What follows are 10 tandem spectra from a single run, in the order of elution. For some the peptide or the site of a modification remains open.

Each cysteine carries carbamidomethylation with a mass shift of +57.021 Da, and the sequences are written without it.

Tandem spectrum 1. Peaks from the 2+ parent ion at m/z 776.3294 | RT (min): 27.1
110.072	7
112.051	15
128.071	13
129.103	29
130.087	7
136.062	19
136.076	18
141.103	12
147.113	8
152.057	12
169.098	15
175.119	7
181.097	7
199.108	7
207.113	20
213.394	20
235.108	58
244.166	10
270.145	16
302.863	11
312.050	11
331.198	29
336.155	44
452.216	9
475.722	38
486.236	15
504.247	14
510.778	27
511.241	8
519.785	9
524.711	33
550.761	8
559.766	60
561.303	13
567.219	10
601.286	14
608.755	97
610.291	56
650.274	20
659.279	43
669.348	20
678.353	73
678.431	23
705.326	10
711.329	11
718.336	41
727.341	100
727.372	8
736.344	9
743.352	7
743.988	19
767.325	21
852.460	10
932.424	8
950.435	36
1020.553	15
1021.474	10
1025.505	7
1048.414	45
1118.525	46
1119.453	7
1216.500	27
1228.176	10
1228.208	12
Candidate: YATPAPSAKS[Phospho]S[Phospho]PSK 85% / other 15%
Modified residues: phosphorylation on S10 and phosphorylation on S11 | Molecular formula: C61H100N16O27P2 | Intensity explained: 66% | Protein: Dihydropyrimidinase-related protein 1 (CRMP1, Q14194)
Matched peaks: y(1)-H2O = 129.103; y(1)-NH3 = 130.087; imm. Y = 136.076; internal PA-CO = 141.103; y(1) = 147.113; internal PA = 169.098; internal TP-H2O = 181.097; internal TP = 199.108; a(2) = 207.113; b(2) = 235.108; internal ATP = 270.145; y(3) = 331.198; b(3) = 336.155; y(9)-H3PO4++ = 475.722; b(5)-H2O = 486.236; b(5) = 504.247; y(10)-H3PO4++ = 511.241; y(9)++ = 524.711; y(11)-H3PO4++ = 559.766; y(5)-H3PO4 = 567.219; y(11)++ = 608.755; y(12)-H3PO4++ = 610.291; y(12)-H2O++ = 650.274; y(12)++ = 659.279; prec-H3PO4++ = 727.341; prec-H2O++ = 767.325; y(9)-H3PO4 = 950.435; y(10)-H3PO4 = 1021.474; y(9) = 1048.414; y(11)-H3PO4 = 1118.525; y(10) = 1119.453; y(11) = 1216.500

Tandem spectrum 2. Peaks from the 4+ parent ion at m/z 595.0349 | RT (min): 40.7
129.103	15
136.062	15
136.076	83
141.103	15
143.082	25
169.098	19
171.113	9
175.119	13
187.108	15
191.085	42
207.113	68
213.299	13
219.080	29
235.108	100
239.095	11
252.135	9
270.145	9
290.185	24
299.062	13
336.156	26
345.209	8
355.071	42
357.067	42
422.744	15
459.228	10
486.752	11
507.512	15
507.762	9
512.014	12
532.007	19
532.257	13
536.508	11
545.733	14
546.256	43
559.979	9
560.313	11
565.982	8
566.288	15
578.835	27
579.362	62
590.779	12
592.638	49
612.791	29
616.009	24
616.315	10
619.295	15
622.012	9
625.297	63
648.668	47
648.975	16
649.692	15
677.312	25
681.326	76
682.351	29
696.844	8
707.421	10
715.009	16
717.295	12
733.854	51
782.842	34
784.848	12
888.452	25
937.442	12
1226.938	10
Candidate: YATPAPSAKS[Phospho]S[Phospho]PSKHQPPPIR 85% / other 15%
Modified residues: phosphorylation on S10 and phosphorylation on S11 | Molecular formula: C99H159N29O35P2 | Intensity explained: 46% | Protein: Dihydropyrimidinase-related protein 1 (CRMP1, Q14194)
Matched peaks: imm. Y = 136.076; internal PA-CO = 141.103; internal PA = 169.098; y(1) = 175.119; a(2) = 207.113; b(2) = 235.108; internal ATP-H2O = 252.135; internal ATP = 270.145; y(5)++ = 290.185; b(3) = 336.156; y(7)++ = 422.744; y(19)++++ = 536.508; y(10)++ = 578.835; y(5) = 579.362; prec-NH3++++ = 590.779; y(16)+++ = 625.297; y(17)+++ = 648.975; y(18)+++ = 681.326; y(12)-H3PO4++ = 696.844; y(6) = 707.421; y(19)+++ = 715.009; y(16)-H3PO4++ = 888.452; y(16)++ = 937.442

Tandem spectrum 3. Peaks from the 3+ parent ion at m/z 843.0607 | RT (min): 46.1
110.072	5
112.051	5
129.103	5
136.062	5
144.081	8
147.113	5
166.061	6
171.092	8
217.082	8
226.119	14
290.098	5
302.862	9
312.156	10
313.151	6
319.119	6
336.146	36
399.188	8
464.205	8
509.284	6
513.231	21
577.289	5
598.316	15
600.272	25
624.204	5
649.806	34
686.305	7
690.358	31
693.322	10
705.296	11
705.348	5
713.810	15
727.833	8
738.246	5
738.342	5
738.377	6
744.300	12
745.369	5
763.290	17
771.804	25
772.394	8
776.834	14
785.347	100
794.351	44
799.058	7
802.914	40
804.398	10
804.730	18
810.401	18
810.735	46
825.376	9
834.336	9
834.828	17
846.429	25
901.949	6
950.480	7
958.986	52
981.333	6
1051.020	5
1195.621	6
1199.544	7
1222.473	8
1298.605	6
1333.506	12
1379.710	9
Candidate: DTLS[Phospho]NPQSPQPSPYNSPKPQHK 85% / other 15%
Modified residues: phosphorylation on S4 | Molecular formula: C106H164N31O39P | Intensity explained: 38% | Protein: E3 ubiquitin-protein ligase NEDD4-like (NEDD4L, Q96PU5)
Matched peaks: imm. H = 110.072; y(1)-H2O = 129.103; y(1) = 147.113; b(2) = 217.082; b(3)-H2O = 312.156; internal PQS = 313.151; b(4)-H3PO4 = 399.188; y(4) = 509.284; b(5)-H3PO4 = 513.231; y(10)++ = 598.316; y(12)++ = 690.358; b(7)-H3PO4 = 738.342; y(14)++ = 802.914; prec-H3PO4+++ = 810.401; prec-H3PO4+++ M+1 = 810.735; b(8)-H3PO4 = 825.376; y(15)++ = 846.429; y(16)-NH3++ = 901.949; y(17)-NH3++ = 950.480; y(17)++ = 958.986; y(10) = 1195.621; y(12) = 1379.710

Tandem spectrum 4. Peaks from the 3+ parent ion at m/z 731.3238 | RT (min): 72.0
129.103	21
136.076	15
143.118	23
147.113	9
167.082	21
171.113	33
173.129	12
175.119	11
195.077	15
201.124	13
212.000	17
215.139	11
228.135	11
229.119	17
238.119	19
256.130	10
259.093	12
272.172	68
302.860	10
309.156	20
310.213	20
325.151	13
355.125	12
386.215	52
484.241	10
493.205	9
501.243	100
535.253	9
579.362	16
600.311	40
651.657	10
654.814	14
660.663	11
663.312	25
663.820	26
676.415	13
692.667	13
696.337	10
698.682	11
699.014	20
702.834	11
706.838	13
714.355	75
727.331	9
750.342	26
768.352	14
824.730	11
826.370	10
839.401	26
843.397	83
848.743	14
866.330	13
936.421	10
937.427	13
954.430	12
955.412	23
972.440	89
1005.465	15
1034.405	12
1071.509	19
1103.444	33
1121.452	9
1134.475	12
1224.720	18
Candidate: GLSS[Phospho]PEQSPGTVEENVDNPR 65% / GLSSPEQS[Phospho]PGTVEENVDNPR 20% / GLS[Phospho]SPEQSPGTVEENVDNPR 15%
The site of the modification is ambiguous.
Protein: Ras-specific guanine nucleotide-releasing factor 2 (RASGRF2, O14827)
Matched peaks for the first candidate: a(2) = 143.118; b(2) = 171.113; internal LS-CO = 173.129; y(1) = 175.119; internal LS = 201.124; internal VE = 229.119; internal PGT-H2O = 238.119; internal PGT = 256.130; internal EE = 259.093; y(2) = 272.172; y(3) = 386.215; internal PGTVE = 484.241; y(4) = 501.243; y(5) = 600.311; y(12)-H2O++ = 654.814; y(12)++ = 663.820; y(6)-H2O = 696.337; y(6) = 714.355; b(8)-H3PO4 = 768.352; y(7)-NH3 = 826.370; y(7) = 843.397; b(8) = 866.330; y(8)-H2O = 954.430; y(8)-NH3 = 955.412; y(8) = 972.440; y(9) = 1071.509; b(11)-H2O = 1103.444; b(11) = 1121.452

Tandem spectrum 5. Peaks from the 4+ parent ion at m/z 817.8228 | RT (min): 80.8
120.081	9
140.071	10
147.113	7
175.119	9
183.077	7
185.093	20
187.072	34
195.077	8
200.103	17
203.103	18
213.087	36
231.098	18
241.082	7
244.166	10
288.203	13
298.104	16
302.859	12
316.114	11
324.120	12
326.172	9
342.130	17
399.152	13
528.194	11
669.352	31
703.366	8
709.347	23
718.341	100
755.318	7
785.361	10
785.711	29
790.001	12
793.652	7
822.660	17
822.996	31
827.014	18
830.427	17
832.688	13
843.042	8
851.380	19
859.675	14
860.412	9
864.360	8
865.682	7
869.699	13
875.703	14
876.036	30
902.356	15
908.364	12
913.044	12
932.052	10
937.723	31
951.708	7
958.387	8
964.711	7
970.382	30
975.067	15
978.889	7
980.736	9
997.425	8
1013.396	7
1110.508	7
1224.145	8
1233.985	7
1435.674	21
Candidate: ETEGEEQSQYMHVGS[Phospho]CQHLS[Phospho]SSAEELR 30% / ETEGEEQSQYMHVGS[Phospho]CQHLSS[Phospho]SAEELR 25% / ETEGEEQSQYMHVGS[Phospho]CQHLSSS[Phospho]AEELR 25% / other 20%
The site of the modification is ambiguous.
Matched peaks for the first candidate: y(1) = 175.119; a(2) = 203.103; b(2)-H2O = 213.087; b(2) = 231.098; y(2) = 288.203; internal EGE-H2O = 298.104; internal EGE = 316.114; b(3)-H2O = 342.130; b(4)-H2O = 399.152; b(5)-H2O = 528.194; y(19)+++ = 793.652; y(20)+++ = 822.660; y(20)+++ M+1 = 822.996; y(8)-H3PO4 = 860.412; y(22)+++ = 908.364; y(8) = 958.387; y(24)+++ = 970.382; y(16)++ = 978.889; y(25)+++ = 1013.396

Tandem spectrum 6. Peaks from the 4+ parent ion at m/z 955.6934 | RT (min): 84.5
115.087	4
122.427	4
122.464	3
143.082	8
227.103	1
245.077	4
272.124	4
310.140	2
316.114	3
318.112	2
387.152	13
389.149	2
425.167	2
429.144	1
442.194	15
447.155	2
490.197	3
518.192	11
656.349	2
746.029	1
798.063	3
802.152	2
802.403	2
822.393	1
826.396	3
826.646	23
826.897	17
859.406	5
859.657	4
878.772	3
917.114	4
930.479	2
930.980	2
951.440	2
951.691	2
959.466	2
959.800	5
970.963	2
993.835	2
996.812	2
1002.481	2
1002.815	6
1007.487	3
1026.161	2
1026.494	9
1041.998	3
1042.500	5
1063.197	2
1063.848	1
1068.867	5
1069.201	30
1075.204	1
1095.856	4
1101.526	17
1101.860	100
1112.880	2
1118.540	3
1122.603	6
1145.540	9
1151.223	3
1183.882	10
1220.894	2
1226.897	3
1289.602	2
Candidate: AAEDMPEAEQDLERPPT[Phospho]PAGGRPDSPGLQAPAGQQR 50% / AAEDMPEAEQDLERPPTPAGGRPDS[Phospho]PGLQAPAGQQR 40%
The site of the modification is ambiguous.
Protein: Amyloid-beta A4 precursor protein-binding family A member 1 (APBA1, Q02410)
Matched peaks for the first candidate: a(2) = 115.087; b(2) = 143.082; b(3) = 272.124; b(4) = 387.152; a(5) = 490.197; b(5) = 518.192; y(6) = 656.349; y(19)++ = 930.479; y(19)++ M+1 = 930.980; prec-NH3++++ = 951.440; prec-NH3++++ M+1 = 951.691; y(27)+++ = 959.466; y(28)+++ = 1002.481; y(28)+++ M+1 = 1002.815; y(29)+++ = 1026.161; y(31)+++ = 1101.526; y(11) = 1122.603

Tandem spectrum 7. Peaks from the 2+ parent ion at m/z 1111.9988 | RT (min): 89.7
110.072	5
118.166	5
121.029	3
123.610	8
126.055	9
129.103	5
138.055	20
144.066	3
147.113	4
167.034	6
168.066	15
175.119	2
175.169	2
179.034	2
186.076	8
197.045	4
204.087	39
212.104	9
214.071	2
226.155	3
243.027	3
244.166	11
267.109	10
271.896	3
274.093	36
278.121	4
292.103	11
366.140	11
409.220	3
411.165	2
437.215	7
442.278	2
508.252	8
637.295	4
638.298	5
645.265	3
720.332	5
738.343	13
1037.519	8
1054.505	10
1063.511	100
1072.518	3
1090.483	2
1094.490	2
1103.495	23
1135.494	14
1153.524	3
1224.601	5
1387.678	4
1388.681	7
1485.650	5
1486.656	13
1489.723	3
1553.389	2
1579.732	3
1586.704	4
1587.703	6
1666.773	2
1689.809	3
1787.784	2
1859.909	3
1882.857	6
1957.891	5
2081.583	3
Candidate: HEGLAETPETSPESLSFS[Phospho]PK 85% / other 15%
Modified residues: phosphorylation on S18 | Molecular formula: C93H144N23O38P | Intensity explained: 24% | Protein: Ankyrin-2 (ANK2, Q01484)
Matched peaks: imm. H = 110.072; y(1)-H2O = 129.103; y(1) = 147.113; y(2)-H2O = 226.155; y(2) = 244.166; b(2) = 267.109; a(4) = 409.220; y(3) = 411.165; b(4) = 437.215; b(5) = 508.252; b(6) = 637.295; y(5) = 645.265; b(7)-H2O = 720.332; b(7) = 738.343; prec-NH3++ = 1103.495; y(13)-H3PO4 = 1387.678; y(13)-H3PO4 M+1 = 1388.681; y(13) = 1485.650; y(14) = 1586.704; y(14) M+1 = 1587.703

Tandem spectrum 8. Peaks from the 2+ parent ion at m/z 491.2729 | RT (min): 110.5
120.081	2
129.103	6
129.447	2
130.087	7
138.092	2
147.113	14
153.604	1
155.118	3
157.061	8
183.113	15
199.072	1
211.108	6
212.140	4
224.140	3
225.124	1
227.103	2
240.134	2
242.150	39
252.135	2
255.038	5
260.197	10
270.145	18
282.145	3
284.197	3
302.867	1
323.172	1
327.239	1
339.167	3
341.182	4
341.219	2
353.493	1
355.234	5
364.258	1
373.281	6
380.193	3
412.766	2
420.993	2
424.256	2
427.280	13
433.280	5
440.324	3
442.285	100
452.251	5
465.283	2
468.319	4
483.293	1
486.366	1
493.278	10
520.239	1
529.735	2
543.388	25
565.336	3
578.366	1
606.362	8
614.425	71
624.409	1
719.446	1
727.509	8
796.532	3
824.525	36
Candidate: S[Phospho]SIAGLLLK 50% / SS[Phospho]IAGLLLK 45%
The site of the modification is ambiguous.
Protein: Plectin (PLEC, Q15149)
Matched peaks for the first candidate: y(1)-H2O = 129.103; y(1)-NH3 = 130.087; y(1) = 147.113; b(2)-H3PO4 = 157.061; internal IAG = 242.150; b(2) = 255.038; y(2) = 260.197; b(3)-H3PO4 = 270.145; internal GLL = 284.197; b(4)-H3PO4 = 341.182; internal IAGL = 355.234; y(7)++ = 364.258; y(3) = 373.281; prec-H3PO4++ = 442.285; y(4) = 486.366; y(5) = 543.388; y(6) = 614.425; y(7) = 727.509; y(8)-H2O = 796.532

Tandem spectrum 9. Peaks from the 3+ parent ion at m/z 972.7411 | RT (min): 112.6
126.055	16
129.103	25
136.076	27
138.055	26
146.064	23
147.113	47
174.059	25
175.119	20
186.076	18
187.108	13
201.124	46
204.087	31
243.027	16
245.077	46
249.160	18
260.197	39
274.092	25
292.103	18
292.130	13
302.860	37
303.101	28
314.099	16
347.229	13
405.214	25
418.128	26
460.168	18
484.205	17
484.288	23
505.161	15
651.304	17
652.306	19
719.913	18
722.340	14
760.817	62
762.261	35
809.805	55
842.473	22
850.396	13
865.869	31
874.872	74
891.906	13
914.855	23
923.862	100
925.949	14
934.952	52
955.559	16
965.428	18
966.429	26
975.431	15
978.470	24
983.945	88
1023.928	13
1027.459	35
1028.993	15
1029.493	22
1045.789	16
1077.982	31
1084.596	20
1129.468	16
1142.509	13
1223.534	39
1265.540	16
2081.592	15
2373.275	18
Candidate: [Acetyl]-MEDSQETSPSSNNSS[Phospho]EELSSALHLSK 40% / [Acetyl]-MEDSQETSPSSNNS[Phospho]SEELSSALHLSK 35% / [Acetyl]-MEDSQETSPSS[Phospho]NNSSEELSSALHLSK 20%
The site of the modification is ambiguous.
Protein: N-terminal EF-hand calcium-binding protein 1 (NECAB1, Q8N987)
Matched peaks for the first candidate: y(1)-H2O = 129.103; a(1) = 146.064; y(1) = 147.113; b(1) = 174.059; b(2) = 303.101; y(3) = 347.229; b(3) = 418.128; internal EDSQ = 460.168; y(4) = 484.288; b(4) = 505.161; b(6) = 762.261; y(8) = 842.473; y(16)++ = 891.906; y(18)-H3PO4++ = 934.952; y(9) = 955.559; y(18)-NH3++ = 975.431; y(19)-H3PO4++ = 978.470; y(18)++ = 983.945; y(19)++ = 1027.459; y(20)-H3PO4++ = 1028.993; y(20)-H3PO4++ M+1 = 1029.493; y(20)++ = 1077.982; y(10) = 1084.596; y(21)++ = 1142.509

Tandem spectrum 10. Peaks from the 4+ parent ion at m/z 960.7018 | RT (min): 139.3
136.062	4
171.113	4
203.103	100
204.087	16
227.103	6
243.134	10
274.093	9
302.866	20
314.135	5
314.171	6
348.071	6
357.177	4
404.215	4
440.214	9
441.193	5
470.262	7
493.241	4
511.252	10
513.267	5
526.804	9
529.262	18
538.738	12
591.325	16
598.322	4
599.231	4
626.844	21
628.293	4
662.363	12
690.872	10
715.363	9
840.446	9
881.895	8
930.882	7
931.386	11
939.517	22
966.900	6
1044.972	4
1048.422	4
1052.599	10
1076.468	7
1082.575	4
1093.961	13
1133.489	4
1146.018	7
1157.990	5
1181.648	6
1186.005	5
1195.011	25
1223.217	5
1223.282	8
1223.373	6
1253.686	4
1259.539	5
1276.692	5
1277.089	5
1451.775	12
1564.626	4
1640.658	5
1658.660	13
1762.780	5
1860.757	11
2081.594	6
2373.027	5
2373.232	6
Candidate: VAGEGALELVLEAAGAPTSTAAPEAGEDEGPPS[Phospho]PGKTEPS 90%
Modified residues: phosphorylation on S33 | Molecular formula: C160H256N41O66P | Intensity explained: 55% | Protein: DNL-type zinc finger protein (DNLZ, Q5SXM8)
Matched peaks: b(2) = 171.113; y(2) = 203.103; internal PE = 227.103; internal LE = 243.134; y(3)-H2O = 314.135; internal ALE = 314.171; b(4) = 357.177; internal PGKTE = 513.267; internal PTSTAA = 529.262; y(10)++ = 538.738; b(7) = 598.322; internal PEAGED = 599.231; y(7) = 715.363; b(9) = 840.446; y(18)-H3PO4++ = 881.895; y(18)++ = 930.882; y(18)++ M+1 = 931.386; b(10) = 939.517; b(11) = 1052.599; y(10) = 1076.468; y(11) = 1133.489; y(24)-H3PO4++ = 1146.018; b(12) = 1181.648; y(24)-H2O++ = 1186.005; y(24)++ = 1195.011; b(16) = 1451.775; y(18)-H3PO4 = 1762.780; y(18) = 1860.757

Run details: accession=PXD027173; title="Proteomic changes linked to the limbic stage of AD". This sample is of Homo sapiens origin. Cryostat sections lysed in SDS/DTT, alkylated, ethanol precipitated; lysines chemically acetylated with NAS-d3 for global/acetylome, or Fe(III)-IMAC phosphopeptide enrichment; tryptic digestion; nanoLC C18 on Q Exactive HF-X, top20 or top15 DDA. Experimental condition: material: brain tissue, entorhinal cortex; clinical group: Alzheimer's disease (Braak stage III-IV); extract: Fe(III)-IMAC phosphopeptide enrichment. Proteolytic enzyme: trypsin. Fragmentation = HCD.